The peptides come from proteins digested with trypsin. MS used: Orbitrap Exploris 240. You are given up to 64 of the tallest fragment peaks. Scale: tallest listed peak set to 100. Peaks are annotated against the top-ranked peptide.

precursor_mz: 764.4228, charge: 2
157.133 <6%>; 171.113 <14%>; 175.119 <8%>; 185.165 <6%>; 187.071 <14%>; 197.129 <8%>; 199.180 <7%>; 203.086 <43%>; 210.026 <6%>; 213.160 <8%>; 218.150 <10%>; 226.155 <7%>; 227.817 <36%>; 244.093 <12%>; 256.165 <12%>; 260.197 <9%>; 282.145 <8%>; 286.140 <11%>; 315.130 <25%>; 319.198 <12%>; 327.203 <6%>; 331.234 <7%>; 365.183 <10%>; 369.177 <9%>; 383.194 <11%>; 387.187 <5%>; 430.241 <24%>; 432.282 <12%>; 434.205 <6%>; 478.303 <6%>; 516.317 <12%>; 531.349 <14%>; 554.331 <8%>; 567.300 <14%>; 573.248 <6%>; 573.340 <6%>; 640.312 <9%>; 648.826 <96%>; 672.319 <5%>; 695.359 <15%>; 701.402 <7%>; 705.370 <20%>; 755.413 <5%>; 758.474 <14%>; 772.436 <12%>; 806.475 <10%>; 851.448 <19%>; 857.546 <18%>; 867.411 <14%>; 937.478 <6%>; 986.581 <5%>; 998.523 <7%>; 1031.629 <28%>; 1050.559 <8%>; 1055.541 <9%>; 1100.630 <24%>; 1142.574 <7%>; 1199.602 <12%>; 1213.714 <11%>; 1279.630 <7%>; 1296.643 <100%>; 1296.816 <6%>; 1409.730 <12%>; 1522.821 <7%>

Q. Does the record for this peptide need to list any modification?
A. Nope.

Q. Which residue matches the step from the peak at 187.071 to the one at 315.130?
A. The gap equals 128.059 and corresponds to glutamine (Q), which has a residue mass of 128.059.

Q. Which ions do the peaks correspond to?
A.
  187.071 b2+
  218.150 y2+
  315.130 b3+
  319.198 y3+
  432.282 y4+
  531.349 y5+
  755.413 precursor-H2O++
  758.474 y7+
  857.546 y8+
  986.581 y9+
  1100.630 y10+
  1213.714 y11+

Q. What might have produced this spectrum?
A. ADQLNEVNIVITAK
Est. probability: 0.99
Probably mixed in: VADETGVVLLPGSGFGVQHPSAR (3+, m/z 765.07): b2+ 171.113, y1+ 175.119, b3+ 286.140, y4+ 430.241, y5+ 567.300, b6+ 573.248, b7+ 672.319, y6+ 695.359, y8+ 851.448, y9+ 998.523, y10+ 1055.541, y11+ 1142.574, y13+ 1296.643, y14+ 1409.730, y15+ 1522.821